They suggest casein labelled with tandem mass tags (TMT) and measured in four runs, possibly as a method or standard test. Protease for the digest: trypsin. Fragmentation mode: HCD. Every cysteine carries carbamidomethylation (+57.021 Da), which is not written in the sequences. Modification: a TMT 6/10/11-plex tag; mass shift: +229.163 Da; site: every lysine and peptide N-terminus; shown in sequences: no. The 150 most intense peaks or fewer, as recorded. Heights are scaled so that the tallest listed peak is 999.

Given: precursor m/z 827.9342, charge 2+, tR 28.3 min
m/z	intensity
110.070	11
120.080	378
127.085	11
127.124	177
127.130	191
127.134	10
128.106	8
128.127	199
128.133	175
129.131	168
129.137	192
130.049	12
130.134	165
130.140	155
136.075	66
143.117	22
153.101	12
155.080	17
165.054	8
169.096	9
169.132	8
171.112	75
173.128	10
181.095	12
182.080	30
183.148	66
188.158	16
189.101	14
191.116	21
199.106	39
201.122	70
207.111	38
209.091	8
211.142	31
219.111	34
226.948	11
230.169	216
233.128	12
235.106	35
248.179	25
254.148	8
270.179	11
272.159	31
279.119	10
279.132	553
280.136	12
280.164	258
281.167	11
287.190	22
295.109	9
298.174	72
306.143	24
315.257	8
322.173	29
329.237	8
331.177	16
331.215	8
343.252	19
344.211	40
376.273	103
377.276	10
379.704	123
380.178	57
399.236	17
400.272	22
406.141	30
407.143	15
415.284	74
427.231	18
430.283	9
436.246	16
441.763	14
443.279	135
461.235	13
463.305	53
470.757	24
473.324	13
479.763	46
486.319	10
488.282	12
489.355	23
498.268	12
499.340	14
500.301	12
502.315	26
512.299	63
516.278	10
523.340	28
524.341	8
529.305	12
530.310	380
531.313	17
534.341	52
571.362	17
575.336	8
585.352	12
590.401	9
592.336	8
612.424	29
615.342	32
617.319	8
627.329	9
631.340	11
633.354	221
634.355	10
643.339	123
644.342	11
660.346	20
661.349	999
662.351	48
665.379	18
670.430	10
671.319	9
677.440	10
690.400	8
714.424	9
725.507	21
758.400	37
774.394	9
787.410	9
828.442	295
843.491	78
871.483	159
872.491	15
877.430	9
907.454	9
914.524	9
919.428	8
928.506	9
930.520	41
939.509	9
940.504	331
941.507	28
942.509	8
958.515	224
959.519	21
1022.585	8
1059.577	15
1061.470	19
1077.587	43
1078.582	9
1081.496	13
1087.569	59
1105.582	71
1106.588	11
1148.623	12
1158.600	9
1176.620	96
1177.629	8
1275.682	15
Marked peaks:
ion	m/z
immonium F	120.08
reporter ion	127.12
reporter ion	127.13
reporter ion	127.13
reporter ion	128.13
reporter ion	128.13
reporter ion	129.13
reporter ion	129.14
reporter ion	130.13
reporter ion	130.14
immonium Y	136.08
int AV-CO	143.12
int AV	171.11
int LS-CO	173.13
int TP-H2O	181.10
y1	182.08
int PL-CO	183.15
int FA-CO	191.12
int TP	199.11
int LS	201.12
int SF-CO	207.11
int PL	211.14
int FA	219.11
whole tag	230.17
int SF	235.11
int AVT-H2O	254.15
int AVT	272.16
y2	279.13
y2 isotope	280.14
int PLS-H2O	280.16
int PLS-H2O isotope	281.17
b1	287.19
int PLS	298.17
int SFA	306.14
b2	344.21
y3	380.18
a3	415.28
b3	443.28
y4-H2O	461.24
a4	502.32
b4-H2O	512.30
int PLSFA	516.28
b4	530.31
b4 isotope	531.31
int PLSFAV	615.34
a5	633.35
a5 isotope	634.36
b5-H2O	643.34
b5-H2O isotope	644.34
b5	661.35
b5 isotope	662.35
b6	758.40
a7	843.49
b7	871.48
b7 isotope	872.49
a8	930.52
b8-H2O	940.50
b8-H2O isotope	941.51
b8-H2O 2nd isotope	942.51
b8	958.52
b8 isotope	959.52
a9	1077.59
a9 isotope	1078.58
b9-H2O	1087.57
b9	1105.58
b9 isotope	1106.59
a10	1148.62
b10-H2O	1158.60
b10	1176.62
b10 isotope	1177.63
b11	1275.68
Candidate sequences:
- GGVSMPLSFAVTPY, confident, 99%
Precursor error: -6.1 ppm; Explained intensity: 81%; Bonds covered: 13 of 13; Cleavage: one end was not made by the enzyme